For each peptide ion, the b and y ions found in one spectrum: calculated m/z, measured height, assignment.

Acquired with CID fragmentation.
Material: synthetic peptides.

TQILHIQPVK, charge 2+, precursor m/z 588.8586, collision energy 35
230.114 27 b2
246.181 2 y2
297.174 2 b5 2+
343.198 53 b3
343.234 53 y3
353.716 1 b6 2+
361.221 6 y6 2+
417.745 5 b7 2+
417.763 5 y7 2+
456.282 8 b4
466.272 8 b8 2+
471.293 12 y4
474.305 25 y8 2+
515.806 2 b9 2+
538.335 28 y9 2+
584.377 1 y5
593.341 3 b5
706.425 24 b6
721.436 53 y6
834.483 100 b7
834.520 100 y7
931.536 1 b8
947.604 47 y8
1030.604 17 b9

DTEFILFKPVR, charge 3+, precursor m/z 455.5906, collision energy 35
175.119 1 y1
186.124 1 y3 2+
217.082 15 b2
250.171 1 y4 2+
274.187 1 y2
346.124 3 b3
371.240 8 y3
380.247 9 y6 2+
436.789 21 y7 2+
493.193 1 b4
497.766 1 b8 2+
499.335 1 y4
510.324 100 y8 2+
546.292 1 b9 2+
574.845 93 y9 2+
606.277 2 b5
625.369 9 y10 2+
646.404 1 y5
719.361 1 b6
759.488 1 y6
866.429 1 b7
872.572 1 y7
994.524 1 b8
1019.640 1 y8

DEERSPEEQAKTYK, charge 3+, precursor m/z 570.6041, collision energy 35
206.116 1 y3 2+
245.077 23 b2
270.163 1 y4 2+
305.682 5 y5 2+
309.130 2 b5 2+
310.176 13 y2
357.656 7 b6 2+
369.711 10 y6 2+
374.119 6 b3
411.224 35 y3
422.178 13 b7 2+
434.232 40 y7 2+
486.699 22 b8 2+
530.221 22 b4
539.319 34 y4
547.280 14 y9 2+
550.728 16 b9 2+
586.247 11 b10 2+
590.796 8 y10 2+
610.356 73 y5
617.253 40 b5
650.294 8 b11 2+
668.846 45 y11 2+
700.818 19 b12 2+
714.305 4 b6
733.368 68 y12 2+
738.414 42 y6
782.350 50 b13 2+
797.889 6 y13 2+
843.348 100 b7
867.457 33 y7
972.391 41 b8
996.500 5 y8
1093.552 2 y9
1100.449 10 b9
1171.486 18 b10
1180.584 1 y10
1299.581 2 b11
1400.629 1 b12

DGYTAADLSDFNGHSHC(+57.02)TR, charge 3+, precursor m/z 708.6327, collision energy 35
218.602 1 y3 2+
276.167 1 y2
287.132 1 y4 2+
330.648 1 y5 2+
336.119 7 b3
399.177 1 y6 2+
427.688 2 y7 2+
436.197 1 y3
437.167 8 b4
484.709 2 y8 2+
508.204 4 b5
558.244 7 y9 2+
573.256 2 y4
579.241 7 b6
615.757 12 y10 2+
659.273 25 y11 2+
660.288 7 y5
694.268 4 b7
715.815 7 y12 2+
773.329 50 y13 2+
776.321 1 b15 2+
797.347 1 y6
807.352 3 b8
808.847 89 y14 2+
844.366 70 y15 2+
844.850 70 b16 2+
854.369 2 y7
894.890 100 y16 2+
968.411 1 y8
976.421 4 y17 2+
1004.932 1 y18 2+
1009.411 2 b10
1115.480 1 y9
1156.479 1 b11
1230.507 1 y10
1270.522 1 b12
1327.544 1 b13
1430.623 1 y12
1464.603 1 b14
1551.635 1 b15
1616.687 1 y14

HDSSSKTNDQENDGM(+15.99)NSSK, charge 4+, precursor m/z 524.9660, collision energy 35
147.113 1 y1
214.766 1 b6 3+
218.114 1 y4 2+
234.145 10 y2
248.449 2 b7 3+
253.093 3 b2
257.598 1 b5 2+
291.631 6 y5 2+
320.142 15 y6 2+
321.177 16 y3
324.805 5 b9 3+
340.125 1 b3
367.492 8 b10 3+
372.170 4 b7 2+
377.655 13 y7 2+
410.506 76 b11 3+
429.191 11 b8 2+
434.677 24 y8 2+
435.220 35 y4
448.520 26 b12 3+
486.862 100 b13 3+
505.870 15 b14 3+
514.189 8 b5
550.734 63 b10 2+
554.881 16 b15 3+
557.569 1 y15 3+
563.227 1 y10 2+
582.255 20 y5
592.896 1 b16 3+
615.255 67 b11 2+
615.590 67 y17 3+
621.906 24 b17 3+
639.277 51 y6
642.284 1 b6
650.917 3 b18 3+
672.277 25 b12 2+
728.286 1 y13 2+
729.790 23 b13 2+
743.332 1 b7
754.304 24 y7
758.301 12 b14 2+
792.334 1 y14 2+
868.346 14 y8
972.402 1 b9
980.395 3 y18 2+
997.389 1 y9

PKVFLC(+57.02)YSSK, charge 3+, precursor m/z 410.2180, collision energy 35
147.113 5 y1
161.092 1 y3 2+
163.115 1 b3 2+
226.155 5 b2
234.145 6 y2
236.650 1 b4 2+
242.624 5 y4 2+
293.192 15 b5 2+
321.177 33 y3
322.639 26 y5 2+
325.223 4 b3
373.207 13 b6 2+
379.181 9 y6 2+
452.715 3 y7 2+
454.739 4 b7 2+
472.292 6 b4
484.240 100 y4
498.255 4 b8 2+
502.250 5 y8 2+
541.771 3 b9 2+
566.297 23 y9 2+
585.376 9 b5
644.271 54 y5
745.407 5 b6
757.355 5 y6
904.423 1 y7
908.470 1 b7
995.502 1 b8
1003.492 1 y8

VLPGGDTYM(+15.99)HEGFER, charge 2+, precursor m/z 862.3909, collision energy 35
304.162 1 y2
310.213 1 b3
424.255 1 b5
451.230 1 y3
461.198 1 y7 2+
508.251 2 y4
539.282 1 b6
544.247 1 b10 2+
593.253 1 y9 2+
637.280 1 b12 2+
637.294 1 y5
640.330 1 b7
650.767 1 y10 2+
679.278 1 y11 2+
707.788 1 y12 2+
756.315 100 y13 2+
774.353 1 y6
775.335 1 b14 2+
803.393 1 b8
812.857 3 y14 2+
921.388 1 y7
950.429 1 b9
1084.452 1 y8
1087.488 1 b10
1185.499 3 y9
1216.530 1 b11
1273.552 1 b12
1300.526 1 y10
1357.548 1 y11
1414.569 1 y12
1420.620 1 b13
1511.622 3 y13
1549.663 1 b14